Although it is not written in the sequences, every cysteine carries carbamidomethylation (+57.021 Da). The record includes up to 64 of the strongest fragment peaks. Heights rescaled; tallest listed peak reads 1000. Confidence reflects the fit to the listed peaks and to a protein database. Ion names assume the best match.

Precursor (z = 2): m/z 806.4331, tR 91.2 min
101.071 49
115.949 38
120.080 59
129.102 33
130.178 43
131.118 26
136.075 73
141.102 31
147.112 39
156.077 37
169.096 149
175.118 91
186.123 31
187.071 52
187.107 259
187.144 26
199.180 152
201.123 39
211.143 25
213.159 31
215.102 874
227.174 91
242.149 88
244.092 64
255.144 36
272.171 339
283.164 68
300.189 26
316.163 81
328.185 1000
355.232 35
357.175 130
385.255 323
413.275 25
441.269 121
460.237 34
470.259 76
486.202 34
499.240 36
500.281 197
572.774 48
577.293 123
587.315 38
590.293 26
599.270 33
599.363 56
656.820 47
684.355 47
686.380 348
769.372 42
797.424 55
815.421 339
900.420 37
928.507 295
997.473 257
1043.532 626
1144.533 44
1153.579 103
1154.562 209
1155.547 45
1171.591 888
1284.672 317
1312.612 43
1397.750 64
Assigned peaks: 101.071: immonium Q | 175.118: y1 | 187.107: a2 | 199.180: int LI-CO | 211.143: int LP | 213.159: int VL | 215.102: b2 | 227.174: int LI | 242.149: int IQ | 244.092: int QD | 255.144: y2-NH3 | 272.171: y2 | 300.189: a3 | 328.185: b3 | 355.232: int LIQ | 357.175: int IQD | 385.255: y3 | 413.275: a4 | 441.269: b4 | 470.259: int LIQD | 500.281: y4 | 577.293: y10-H2O++ | 684.355: b6 | 686.380: y6 | 815.421: y7 | 928.507: y8 | 1043.532: y9 | 1153.579: y10-H2O | 1154.562: y10-NH3 | 1171.591: y10 | 1284.672: y11 | 1397.750: y12
ID: DVLIQDLESVDLPR (very high, 99%)
Elemental formula: C70H118N18O25
Monoisotopic mass: 1610.8516 Da
Precursor error: +0.1 ppm
Matched intensity: 81%
Bonds covered: 11 of 13
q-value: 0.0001
Precursor neutral mass: 1610.852 Da
Stretches of unproven order: D1-V2, S9-V10

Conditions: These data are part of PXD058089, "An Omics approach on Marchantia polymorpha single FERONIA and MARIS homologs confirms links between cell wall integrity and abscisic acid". Species sampled: Marchantia polymorpha. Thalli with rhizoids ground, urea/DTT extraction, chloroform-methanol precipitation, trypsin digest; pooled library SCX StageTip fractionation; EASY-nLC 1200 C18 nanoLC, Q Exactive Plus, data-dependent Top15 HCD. Recorded for this sample: run type: fraction series; material: thallus with rhizoids; pooled conditions: Tak-1, Tak-2, Mpfer-1, Mpmri-1; extract: strong cation exchange fractionation; fraction: SCX fraction 5. The digest was prepared with trypsin. Fragmentation: HCD; instrument: Q Exactive Plus.